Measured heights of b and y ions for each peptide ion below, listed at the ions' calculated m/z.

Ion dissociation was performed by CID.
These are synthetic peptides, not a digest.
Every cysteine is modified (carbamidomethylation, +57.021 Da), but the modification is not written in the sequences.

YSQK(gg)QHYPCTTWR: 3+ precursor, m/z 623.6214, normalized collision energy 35
251.10	7	b2
361.20	6	y2
362.17	3	y5^2+
379.16	3	b3
410.69	53	y6^2+
443.71	13	b6^2+
462.25	4	y3
492.22	18	y7^2+
525.24	36	b7^2+
560.75	17	y8^2+
563.29	15	y4
573.77	4	b8^2+
653.79	2	b9^2+
704.31	3	b10^2+
723.32	9	y5
745.85	69	y10^2+
749.36	6	b5
754.83	3	b11^2+
809.88	41	y11^2+
820.38	100	y6
847.87	2	b12^2+
853.40	52	y12^2+
886.42	12	b6
983.44	9	y7
1049.48	9	b7
1120.50	2	y8

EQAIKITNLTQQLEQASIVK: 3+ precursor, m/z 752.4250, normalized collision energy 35
246.18	12	y2
258.11	4	b2
259.17	2	y5^2+
285.67	1	b5^2+
323.20	3	y6^2+
329.15	5	b3
342.21	3	b6^2+
359.27	23	y3
387.72	10	y7^2+
392.73	2	b7^2+
442.23	12	b4
444.26	6	y8^2+
446.30	55	y4
449.75	8	b8^2+
506.30	3	b9^2+
508.29	10	y9^2+
517.33	26	y5
556.82	11	b10^2+
570.32	16	b5
572.32	24	y10^2+
620.85	13	b11^2+
622.85	17	y11^2+
645.39	45	y6
679.39	39	y12^2+
683.41	15	b6
684.88	54	b12^2+
736.41	18	y13^2+
741.42	34	b13^2+
774.44	100	y7
784.46	12	b7
786.93	10	y14^2+
805.94	15	b14^2+
843.48	5	y15^2+
869.97	29	b15^2+
887.52	90	y8
898.50	18	b8
905.49	62	b16^2+
907.52	18	y16^2+
949.00	24	b17^2+
964.06	13	y17^2+
999.58	39	y18^2+
1005.55	28	b18^2+
1011.58	15	b9
1015.58	58	y9
1055.08	32	b19^2+
1063.61	6	y19^2+
1112.63	11	b10
1143.64	17	y10
1240.69	9	b11
1244.68	10	y11
1357.77	2	y12
1368.75	1	b12
1481.83	1	b13

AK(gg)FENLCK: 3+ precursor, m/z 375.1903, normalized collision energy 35
147.11	8	y1
157.59	6	b2^2+
210.62	6	y3^2+
231.13	3	b3^2+
267.64	20	y4^2+
295.65	34	b4^2+
307.14	40	y2
314.18	42	b2
332.16	6	y5^2+
352.67	20	b5^2+
405.69	100	y6^2+
409.21	9	b6^2+
420.23	49	y3
461.25	64	b3
489.23	6	b7^2+
526.76	8	y7^2+
534.27	86	y4
590.29	14	b4
663.31	6	y5
704.34	8	b5
810.38	3	y6
817.42	1	b6